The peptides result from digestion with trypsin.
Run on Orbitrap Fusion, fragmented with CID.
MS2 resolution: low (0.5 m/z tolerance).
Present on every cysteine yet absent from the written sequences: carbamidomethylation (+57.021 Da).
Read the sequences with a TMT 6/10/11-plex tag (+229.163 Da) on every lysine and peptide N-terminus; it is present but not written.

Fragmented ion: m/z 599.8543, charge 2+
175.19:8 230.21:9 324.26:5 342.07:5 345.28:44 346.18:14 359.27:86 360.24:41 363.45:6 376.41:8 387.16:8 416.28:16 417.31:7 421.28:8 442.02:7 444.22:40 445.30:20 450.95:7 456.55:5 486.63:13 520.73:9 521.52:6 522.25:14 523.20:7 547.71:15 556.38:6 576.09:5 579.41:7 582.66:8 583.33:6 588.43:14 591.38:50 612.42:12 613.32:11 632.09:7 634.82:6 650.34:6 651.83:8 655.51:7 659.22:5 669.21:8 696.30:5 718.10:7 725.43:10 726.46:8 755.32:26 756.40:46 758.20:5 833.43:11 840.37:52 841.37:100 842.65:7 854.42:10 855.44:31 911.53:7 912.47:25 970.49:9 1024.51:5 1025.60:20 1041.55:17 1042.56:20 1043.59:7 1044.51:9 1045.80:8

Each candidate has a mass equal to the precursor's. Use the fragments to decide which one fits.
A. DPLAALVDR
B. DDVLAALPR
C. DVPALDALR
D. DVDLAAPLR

C

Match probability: 0.99
Identified fragments:
- y1, 175.19
- y3, 359.27
- y7, 755.32
- y8, 854.42
- b1, 345.28
- b2, 444.22
- b4, 612.42
- b5, 725.43
- b6, 840.37
- b7, 911.53
- b8, 1024.51
- a2, 416.28